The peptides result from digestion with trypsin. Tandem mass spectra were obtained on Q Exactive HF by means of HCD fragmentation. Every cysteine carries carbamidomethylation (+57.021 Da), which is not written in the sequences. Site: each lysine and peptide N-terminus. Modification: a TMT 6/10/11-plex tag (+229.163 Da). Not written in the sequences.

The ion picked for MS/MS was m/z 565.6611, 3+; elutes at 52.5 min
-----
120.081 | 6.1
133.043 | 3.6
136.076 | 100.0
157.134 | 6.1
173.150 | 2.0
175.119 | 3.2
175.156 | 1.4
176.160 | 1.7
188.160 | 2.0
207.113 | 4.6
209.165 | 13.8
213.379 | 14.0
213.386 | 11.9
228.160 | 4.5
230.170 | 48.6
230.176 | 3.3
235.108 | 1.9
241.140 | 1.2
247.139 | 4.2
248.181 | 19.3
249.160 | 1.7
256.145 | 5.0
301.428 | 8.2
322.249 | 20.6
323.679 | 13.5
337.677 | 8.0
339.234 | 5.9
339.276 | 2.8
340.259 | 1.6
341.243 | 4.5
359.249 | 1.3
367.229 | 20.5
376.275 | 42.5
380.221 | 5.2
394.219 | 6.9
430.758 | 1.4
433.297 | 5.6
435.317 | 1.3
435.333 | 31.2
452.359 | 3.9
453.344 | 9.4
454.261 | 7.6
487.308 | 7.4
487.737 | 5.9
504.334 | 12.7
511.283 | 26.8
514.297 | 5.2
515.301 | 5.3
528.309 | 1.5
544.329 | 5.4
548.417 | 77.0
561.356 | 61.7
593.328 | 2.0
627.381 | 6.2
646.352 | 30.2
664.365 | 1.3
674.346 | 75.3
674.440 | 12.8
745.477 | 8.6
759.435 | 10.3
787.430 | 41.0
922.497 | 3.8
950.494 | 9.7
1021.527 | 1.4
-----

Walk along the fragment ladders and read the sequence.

The precursor, m/z 565.6611 with charge state 3+, has neutral mass 1693.961 Da.

y series (read from the C-terminus; start 19.018, water plus a proton):
y1 376.275: +357.257 = K(+229.16)
y2 504.334: +128.059 = Q
y3 561.356: +57.022 = G
y4 674.440: +113.084 = L/I
y5 745.477: +71.037 = A
Intact peptide (MH+) less the final y ion: 949.49 = residues left unassigned

b series, N-terminal residue first, counted from a proton (1.007):
b1 367.229: +366.222 = H with the terminal +229.16
b2 454.261: +87.032 = S
b3 511.283: +57.022 = G
b4 674.346: +163.063 = Y
b5 787.430: +113.084 = L/I
b6 950.494: +163.064 = Y
b7 1021.527: +71.033 = A

Spectrum assigned to HSGYLYALGQK (calc. 1693.956 Da). Caveat: nothing in these steps tells L from I.

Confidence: 0.99
Fragment matches: 376.275 [y1], 504.334 [y2], 561.356 [y3], 674.440 [y4], 745.477 [y5], 367.229 [b1], 454.261 [b2], 511.283 [b3], 256.145 [b3^2], 674.346 [b4], 337.677 [b4^2], 787.430 [b5], 394.219 [b5^2], 950.494 [b6], 1021.527 [b7], 359.249 [y1-NH3], 487.308 [y2-NH3], 544.329 [y3-NH3], 247.139 [b3-H2O^2], 339.234 [a1], 646.352 [a4], 759.435 [a5], 922.497 [a6], 207.113 [internal YA-CO], 235.108 [internal YA], 136.076 [immonium Y], 230.170 [cleaved tag]